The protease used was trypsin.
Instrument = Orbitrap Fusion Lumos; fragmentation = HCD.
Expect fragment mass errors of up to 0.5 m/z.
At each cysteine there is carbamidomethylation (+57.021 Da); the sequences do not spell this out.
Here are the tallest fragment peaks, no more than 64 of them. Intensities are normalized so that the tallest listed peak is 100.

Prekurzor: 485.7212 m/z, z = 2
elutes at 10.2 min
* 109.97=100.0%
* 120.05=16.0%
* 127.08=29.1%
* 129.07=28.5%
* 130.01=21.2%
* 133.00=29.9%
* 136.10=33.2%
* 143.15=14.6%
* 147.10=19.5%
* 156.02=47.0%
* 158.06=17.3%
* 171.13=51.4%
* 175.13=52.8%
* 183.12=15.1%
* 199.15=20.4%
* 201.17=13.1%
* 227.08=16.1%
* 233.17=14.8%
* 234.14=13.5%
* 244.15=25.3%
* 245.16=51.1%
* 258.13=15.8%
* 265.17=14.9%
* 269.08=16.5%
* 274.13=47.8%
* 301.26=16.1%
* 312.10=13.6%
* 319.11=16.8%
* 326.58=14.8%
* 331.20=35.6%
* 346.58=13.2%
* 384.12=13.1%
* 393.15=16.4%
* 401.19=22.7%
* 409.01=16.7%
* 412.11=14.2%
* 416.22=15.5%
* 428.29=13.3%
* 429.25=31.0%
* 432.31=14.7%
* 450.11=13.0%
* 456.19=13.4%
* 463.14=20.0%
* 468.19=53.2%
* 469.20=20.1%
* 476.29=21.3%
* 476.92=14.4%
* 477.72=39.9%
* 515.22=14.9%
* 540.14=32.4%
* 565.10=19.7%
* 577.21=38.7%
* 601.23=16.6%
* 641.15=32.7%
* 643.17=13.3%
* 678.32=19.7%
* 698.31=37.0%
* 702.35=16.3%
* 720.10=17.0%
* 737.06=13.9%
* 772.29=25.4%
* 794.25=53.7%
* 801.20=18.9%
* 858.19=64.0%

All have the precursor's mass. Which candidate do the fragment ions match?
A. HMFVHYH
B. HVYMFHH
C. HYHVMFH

Pick A, HMFVHYH.

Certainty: high, 95%
Fragment ions:
immonium F: 120.05
immonium Y: 136.10
y1: 156.02
b2: 269.08
y2: 319.11
b3: 416.22
y3: 456.19
p-H2O++: 476.92
b4: 515.22
y5: 702.35